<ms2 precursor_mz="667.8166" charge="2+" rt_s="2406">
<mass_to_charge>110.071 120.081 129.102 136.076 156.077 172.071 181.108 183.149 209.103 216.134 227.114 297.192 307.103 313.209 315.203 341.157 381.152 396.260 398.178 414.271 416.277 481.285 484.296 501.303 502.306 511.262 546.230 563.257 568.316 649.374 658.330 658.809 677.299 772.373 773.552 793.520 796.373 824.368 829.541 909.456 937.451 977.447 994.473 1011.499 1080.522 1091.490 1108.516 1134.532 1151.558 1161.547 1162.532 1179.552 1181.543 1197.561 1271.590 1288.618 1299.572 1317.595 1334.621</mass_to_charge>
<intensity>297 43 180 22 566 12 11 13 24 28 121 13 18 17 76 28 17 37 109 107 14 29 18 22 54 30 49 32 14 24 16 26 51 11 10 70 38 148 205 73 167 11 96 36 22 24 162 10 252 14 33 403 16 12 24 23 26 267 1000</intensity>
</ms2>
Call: RNYENFIGNAH
P(correct): 99%
Modified residues: none
Formula: C58H83N19O18
Theoretical neutral mass: 1333.6163 Da
Bonds covered: 7 of 10
Neutral mass: 1333.619 Da
Peak labels: 110.071 -> immonium H; 120.081 -> immonium F; 136.076 -> immonium Y; 156.077 -> y1; 172.071 -> internal GN; 209.103 -> y2-H2O; 227.114 -> y2; 341.157 -> y3; 381.152 -> y4-NH3; 398.178 -> y4; 511.262 -> y5; 546.230 -> b4-NH3; 563.257 -> b4; 658.330 -> y6; 658.809 -> p-H2O(2+); 677.299 -> b5; 772.373 -> y7; 796.373 -> a6; 824.368 -> b6; 909.456 -> a7; 937.451 -> b7; 977.447 -> b8-NH3; 994.473 -> b8; 1080.522 -> a9; 1091.490 -> b9-NH3; 1108.516 -> b9; 1151.558 -> a10; 1161.547 -> b10-H2O; 1162.532 -> b10-NH3; 1179.552 -> b10; 1334.621 -> p

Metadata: The study's record names Homo sapiens and Human immunodeficiency virus 1. HLA class I-peptide complexes immunoprecipitated with W6/32 from infected cells, acid-eluted, RP-HPLC pre-fractionated into odd/even pools; nanoLC C18 60 min gradient, Q Exactive HF-X DDA, HCD. Sample details: strain: CD4.221-C*12:02; material: B lymphoblastoid cells; treatment: HIV-1 NL4-3 PolV472A infection; genotype: virus Pol V472A mutant; time: 3 days post infection; extract: HLA class I peptides (W6/32 immunoprecipitation); fraction: odd fraction pool. No protease was added before measurement.